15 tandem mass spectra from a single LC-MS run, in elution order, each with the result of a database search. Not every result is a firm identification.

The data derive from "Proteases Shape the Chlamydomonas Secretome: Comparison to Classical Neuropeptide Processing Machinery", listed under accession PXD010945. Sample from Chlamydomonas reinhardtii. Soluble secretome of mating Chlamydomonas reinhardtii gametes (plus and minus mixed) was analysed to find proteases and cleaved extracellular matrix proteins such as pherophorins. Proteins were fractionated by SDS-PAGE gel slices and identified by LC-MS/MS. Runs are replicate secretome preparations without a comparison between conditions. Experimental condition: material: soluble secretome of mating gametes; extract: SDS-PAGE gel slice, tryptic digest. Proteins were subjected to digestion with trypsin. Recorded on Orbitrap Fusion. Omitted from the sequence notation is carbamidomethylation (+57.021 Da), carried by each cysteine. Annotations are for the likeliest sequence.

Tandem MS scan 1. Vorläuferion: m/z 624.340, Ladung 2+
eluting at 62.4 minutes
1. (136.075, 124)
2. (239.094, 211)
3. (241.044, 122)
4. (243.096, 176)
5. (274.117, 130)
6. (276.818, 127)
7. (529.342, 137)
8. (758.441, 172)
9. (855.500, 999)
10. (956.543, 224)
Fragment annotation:
529.342: y5
758.441: y7
855.500: y8
956.543: y9
274.117: b2-H2O
136.075: imm. Y
Candidates, best first: {"QYTPTQALVAR": "90%"}

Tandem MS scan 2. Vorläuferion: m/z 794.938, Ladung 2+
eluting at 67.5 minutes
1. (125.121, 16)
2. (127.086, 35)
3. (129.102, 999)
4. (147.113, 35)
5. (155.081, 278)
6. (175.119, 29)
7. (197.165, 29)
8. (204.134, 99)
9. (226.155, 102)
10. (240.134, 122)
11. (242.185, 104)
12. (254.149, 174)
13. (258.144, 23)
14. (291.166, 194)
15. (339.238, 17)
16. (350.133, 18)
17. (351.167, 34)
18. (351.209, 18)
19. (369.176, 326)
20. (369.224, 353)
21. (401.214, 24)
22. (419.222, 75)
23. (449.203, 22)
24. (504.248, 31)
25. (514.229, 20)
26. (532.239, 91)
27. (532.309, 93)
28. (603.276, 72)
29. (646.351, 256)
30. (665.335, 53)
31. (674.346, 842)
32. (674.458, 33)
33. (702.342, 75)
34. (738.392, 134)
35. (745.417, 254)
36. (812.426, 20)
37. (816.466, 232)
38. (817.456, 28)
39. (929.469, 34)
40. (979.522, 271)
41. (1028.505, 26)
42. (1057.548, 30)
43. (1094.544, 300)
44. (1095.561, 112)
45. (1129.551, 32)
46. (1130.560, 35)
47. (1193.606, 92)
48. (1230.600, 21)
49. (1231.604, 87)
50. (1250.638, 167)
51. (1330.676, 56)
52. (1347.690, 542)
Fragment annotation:
147.113: y1
204.134: y2
291.166: y3
419.222: y4
532.309: y5
646.351: y6
745.417: y7
816.466: y8
979.522: y9
1094.544: y10
1193.606: y11
1250.638: y12
1347.690: y13
674.346: y13^2
738.392: y14^2
242.185: b2
339.238: b3
129.102: y1-H2O
401.214: y4-H2O
1330.676: y13-NH3
665.335: y13-H2O^2
127.086: int. PG-CO
155.081: int. PG
226.155: int. KP
254.149: int. PGV
350.133: int. DYA
369.176: int. PGVD
449.203: int. VDYA
532.239: int. PGVDY
603.276: int. PGVDYA
Candidates, best first: {"LKPGVDYAVNLQSGK": "99%"}

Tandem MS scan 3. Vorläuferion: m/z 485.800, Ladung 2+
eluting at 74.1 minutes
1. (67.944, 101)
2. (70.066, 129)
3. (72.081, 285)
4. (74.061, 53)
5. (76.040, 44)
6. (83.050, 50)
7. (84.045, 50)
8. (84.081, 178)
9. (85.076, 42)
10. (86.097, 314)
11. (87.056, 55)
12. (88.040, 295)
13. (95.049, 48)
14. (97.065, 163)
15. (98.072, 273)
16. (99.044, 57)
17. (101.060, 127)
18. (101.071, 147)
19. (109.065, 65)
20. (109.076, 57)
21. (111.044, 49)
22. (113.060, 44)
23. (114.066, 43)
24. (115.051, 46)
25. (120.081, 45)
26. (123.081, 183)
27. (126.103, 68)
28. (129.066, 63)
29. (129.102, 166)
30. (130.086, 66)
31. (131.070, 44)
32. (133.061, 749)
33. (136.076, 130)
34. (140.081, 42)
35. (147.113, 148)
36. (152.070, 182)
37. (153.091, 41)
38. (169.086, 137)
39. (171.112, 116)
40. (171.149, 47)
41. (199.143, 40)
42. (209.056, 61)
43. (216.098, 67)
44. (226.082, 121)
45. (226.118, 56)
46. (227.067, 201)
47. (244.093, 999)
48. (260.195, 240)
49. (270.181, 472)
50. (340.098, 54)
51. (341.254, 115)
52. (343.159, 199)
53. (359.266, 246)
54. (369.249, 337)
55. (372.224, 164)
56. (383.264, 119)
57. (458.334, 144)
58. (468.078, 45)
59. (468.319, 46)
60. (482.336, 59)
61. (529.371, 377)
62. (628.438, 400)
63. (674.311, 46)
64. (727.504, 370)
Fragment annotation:
147.113: y1
260.195: y2
359.266: y3
458.334: y4
529.371: y5
628.438: y6
727.504: y7
244.093: b2
343.159: b3
129.102: y1-H2O
130.086: y1-NH3
341.254: y3-H2O
226.082: b2-H2O
227.067: b2-NH3
88.040: a1
216.098: a2
171.112: int. VA
171.149: int. VV-CO
199.143: int. VV
270.181: int. VVA
369.249: int. VVAV
383.264: int. AVVL
72.081: imm. V
84.045: imm. Q-NH3
84.081: imm. K-NH3
86.097: imm. L/I
101.071: imm. Q
Candidates, best first: {"DQVVAVVLK": "99%"}

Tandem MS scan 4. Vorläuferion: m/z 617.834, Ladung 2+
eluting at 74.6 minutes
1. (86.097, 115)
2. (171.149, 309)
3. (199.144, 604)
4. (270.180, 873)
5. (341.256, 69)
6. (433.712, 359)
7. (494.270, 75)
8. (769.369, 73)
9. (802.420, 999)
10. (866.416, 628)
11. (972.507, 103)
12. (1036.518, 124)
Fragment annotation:
494.270: y4
769.369: y7
866.416: y8
433.712: y8^2
1036.518: y10
199.144: b2
270.180: b3
802.420: y8-CH4SO
171.149: a2
Candidates, best first: {"VVAVPGAM(ox)FATR": "90%"}

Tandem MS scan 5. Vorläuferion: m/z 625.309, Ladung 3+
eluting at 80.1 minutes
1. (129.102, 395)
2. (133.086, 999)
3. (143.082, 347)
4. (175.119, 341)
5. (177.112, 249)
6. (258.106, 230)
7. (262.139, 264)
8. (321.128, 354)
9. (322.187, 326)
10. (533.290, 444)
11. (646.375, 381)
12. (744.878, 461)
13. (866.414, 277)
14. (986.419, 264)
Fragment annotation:
262.139: y2
533.290: y5
646.375: y6
744.878: y13^2
866.414: y15^2
143.082: b2
258.106: b3
986.419: b9
129.102: y1-H2O
Candidates, best first: {"AADQAERDELELSALDK": "90%"}

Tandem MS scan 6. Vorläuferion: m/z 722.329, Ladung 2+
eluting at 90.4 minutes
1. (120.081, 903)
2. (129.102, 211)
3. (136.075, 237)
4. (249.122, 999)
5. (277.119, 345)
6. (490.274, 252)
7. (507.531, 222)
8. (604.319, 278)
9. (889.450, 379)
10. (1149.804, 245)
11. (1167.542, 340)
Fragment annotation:
490.274: y4
604.319: y5
889.450: y8
1167.542: y10
277.119: b2
249.122: a2
120.081: imm. F
136.075: imm. Y
Candidates, best first: {"FEYDGDLNPAFR": "90%"}

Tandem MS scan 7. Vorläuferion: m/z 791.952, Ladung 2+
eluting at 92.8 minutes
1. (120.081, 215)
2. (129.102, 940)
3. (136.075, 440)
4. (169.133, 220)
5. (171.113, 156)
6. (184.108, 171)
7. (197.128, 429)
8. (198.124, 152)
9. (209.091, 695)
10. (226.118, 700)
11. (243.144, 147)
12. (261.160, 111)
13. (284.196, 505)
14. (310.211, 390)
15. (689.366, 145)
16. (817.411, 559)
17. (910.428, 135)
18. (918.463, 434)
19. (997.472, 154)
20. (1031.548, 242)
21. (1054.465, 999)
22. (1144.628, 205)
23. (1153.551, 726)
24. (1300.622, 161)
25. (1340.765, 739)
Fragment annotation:
689.366: y5
817.411: y7
918.463: y8
1031.548: y9
1144.628: y10
1340.765: y12
243.144: b2
129.102: y1-H2O
226.118: b2-NH3
310.211: int. PVI
Candidates, best first: {"NKPVIITGALENWK": "90%"}

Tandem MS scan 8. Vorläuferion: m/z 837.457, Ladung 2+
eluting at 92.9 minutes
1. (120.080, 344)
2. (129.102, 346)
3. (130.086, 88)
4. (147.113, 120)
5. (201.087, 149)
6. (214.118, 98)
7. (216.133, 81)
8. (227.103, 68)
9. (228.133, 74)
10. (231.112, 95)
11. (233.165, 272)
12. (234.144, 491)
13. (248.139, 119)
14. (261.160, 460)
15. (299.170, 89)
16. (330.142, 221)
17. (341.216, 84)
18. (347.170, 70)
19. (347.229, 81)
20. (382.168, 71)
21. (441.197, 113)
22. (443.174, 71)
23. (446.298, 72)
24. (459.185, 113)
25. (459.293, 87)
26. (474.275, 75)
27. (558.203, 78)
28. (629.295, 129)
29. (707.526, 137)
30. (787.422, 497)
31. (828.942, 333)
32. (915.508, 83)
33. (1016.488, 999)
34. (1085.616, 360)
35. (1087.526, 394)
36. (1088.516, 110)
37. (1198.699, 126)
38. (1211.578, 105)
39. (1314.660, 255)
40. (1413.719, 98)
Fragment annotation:
147.113: y1
234.144: y2
347.229: y3
446.298: y4
787.422: y7
915.508: y8
1085.616: y10
1198.699: y11
347.170: b3
129.102: y1-H2O
130.086: y1-NH3
216.133: y2-H2O
330.142: b3-NH3
459.185: b4-NH3
629.295: b6-NH3
1211.578: b11-NH3
248.139: a2
828.942: parent-NH3^2
201.087: int. AE
227.103: int. PE
441.197: int. PEDV
120.080: imm. F
Candidates, best first: {"QFAELGLKPEDVISK": "99%"}

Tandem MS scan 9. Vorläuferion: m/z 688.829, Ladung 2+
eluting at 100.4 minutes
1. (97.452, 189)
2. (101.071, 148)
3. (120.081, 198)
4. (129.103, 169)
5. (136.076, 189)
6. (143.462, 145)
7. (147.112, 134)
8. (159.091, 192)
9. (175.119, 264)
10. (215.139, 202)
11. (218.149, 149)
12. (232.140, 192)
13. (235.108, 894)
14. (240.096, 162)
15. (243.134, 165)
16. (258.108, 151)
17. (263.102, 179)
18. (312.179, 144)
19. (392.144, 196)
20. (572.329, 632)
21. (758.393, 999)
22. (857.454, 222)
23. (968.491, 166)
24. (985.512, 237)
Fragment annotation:
175.119: y1
312.179: y2
572.329: y4
758.393: y6
857.454: y7
985.512: y8
263.102: b2
392.144: b3
968.491: y8-NH3
235.108: a2
240.096: int. EQ-H2O
258.108: int. EQ
101.071: imm. Q
120.081: imm. F
Candidates, best first: {"DFEQVADFIHR": "90%"}

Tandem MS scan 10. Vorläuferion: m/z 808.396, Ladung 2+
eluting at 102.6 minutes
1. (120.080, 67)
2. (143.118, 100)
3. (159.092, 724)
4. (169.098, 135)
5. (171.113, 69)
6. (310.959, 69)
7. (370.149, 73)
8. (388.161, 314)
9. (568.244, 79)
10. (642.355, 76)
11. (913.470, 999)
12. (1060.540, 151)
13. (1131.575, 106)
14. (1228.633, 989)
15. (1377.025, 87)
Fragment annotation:
642.355: y6
913.470: y9
1060.540: y10
1131.575: y11
1228.633: y12
388.161: b3
370.149: b3-H2O
169.098: int. PA
120.080: imm. F
159.092: imm. W
Candidates, best first: {"NSWPAFPSSPAGELR": "90%"}

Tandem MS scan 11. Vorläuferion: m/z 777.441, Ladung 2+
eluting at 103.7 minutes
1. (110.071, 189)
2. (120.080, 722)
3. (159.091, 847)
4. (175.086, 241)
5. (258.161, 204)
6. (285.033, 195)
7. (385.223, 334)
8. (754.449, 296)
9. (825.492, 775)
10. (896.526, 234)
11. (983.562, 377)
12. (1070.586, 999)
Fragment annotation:
754.449: y8
825.492: y9
896.526: y10
983.562: y11
1070.586: y12
385.223: b3
159.091: imm. W
Candidates, best first: {"VVWVSSAAGGPALALR": "90%"}

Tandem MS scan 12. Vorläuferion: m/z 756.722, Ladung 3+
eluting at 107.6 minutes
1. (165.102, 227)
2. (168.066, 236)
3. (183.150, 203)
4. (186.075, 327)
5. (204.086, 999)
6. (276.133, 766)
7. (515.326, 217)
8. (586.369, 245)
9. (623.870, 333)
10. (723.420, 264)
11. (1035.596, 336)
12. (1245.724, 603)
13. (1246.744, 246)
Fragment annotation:
515.326: y5
586.369: y6
723.420: y7
1035.596: y11
1245.724: y13
276.133: b2
Candidates, best first: {"FQVDEEQM(ox)PLGAALHAAVAVR": "90%"}

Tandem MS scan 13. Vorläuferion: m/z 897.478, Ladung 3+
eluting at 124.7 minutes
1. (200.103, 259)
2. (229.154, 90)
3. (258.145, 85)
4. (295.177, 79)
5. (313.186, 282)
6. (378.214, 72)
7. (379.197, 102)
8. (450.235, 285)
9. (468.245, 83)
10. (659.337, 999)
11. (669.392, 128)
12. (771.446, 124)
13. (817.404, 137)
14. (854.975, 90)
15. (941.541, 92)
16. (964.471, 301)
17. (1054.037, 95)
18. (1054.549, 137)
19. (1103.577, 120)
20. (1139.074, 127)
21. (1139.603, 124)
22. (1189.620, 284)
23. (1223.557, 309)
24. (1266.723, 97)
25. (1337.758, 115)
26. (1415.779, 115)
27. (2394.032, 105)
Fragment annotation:
659.337: y6
817.404: y8
964.471: y9
1223.557: y12
1054.037: y20^2
1103.577: y21^2
1189.620: y23^2
200.103: b2
313.186: b3
258.145: y2-NH3
295.177: b3-H2O
468.245: b5-NH3
1266.723: b12-NH3
1337.758: b13-NH3
854.975: b17-H2O^2
Candidates, best first: {"QALTAVFSRPVIALGSDFGTPASEQK": "45%", "QALTAVFSRPVLALGSDFGTPASEQK": "45%"}
These differ only by I and L, which have the same mass.

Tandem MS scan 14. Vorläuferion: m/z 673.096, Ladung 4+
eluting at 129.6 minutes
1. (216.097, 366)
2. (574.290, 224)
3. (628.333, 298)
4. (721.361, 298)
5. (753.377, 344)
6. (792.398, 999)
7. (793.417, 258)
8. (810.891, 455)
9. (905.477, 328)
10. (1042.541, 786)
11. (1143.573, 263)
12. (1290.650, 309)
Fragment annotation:
574.290: y5
721.361: y6
792.398: y7
905.477: y8
1042.541: y9
1143.573: y10
1290.650: y11
753.377: y13^2
810.891: y14^2
628.333: b6
216.097: int. NT
Candidates, best first: {"AINTEVIGASIDSQFTHLAFSNTPR": "90%"}

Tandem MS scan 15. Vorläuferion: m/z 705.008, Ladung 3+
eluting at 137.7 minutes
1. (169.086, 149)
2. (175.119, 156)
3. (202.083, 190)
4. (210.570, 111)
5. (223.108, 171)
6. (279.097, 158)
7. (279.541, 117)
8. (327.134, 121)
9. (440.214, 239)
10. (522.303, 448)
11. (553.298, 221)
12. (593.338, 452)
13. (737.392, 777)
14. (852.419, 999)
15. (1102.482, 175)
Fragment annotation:
175.119: y1
522.303: y4
593.338: y5
737.392: y7
852.419: y8
327.134: b3
440.214: b4
553.298: b5
279.097: int. YD
Candidates, best first: {"DPNLLDTIESYDGSAAYLR": "90%"}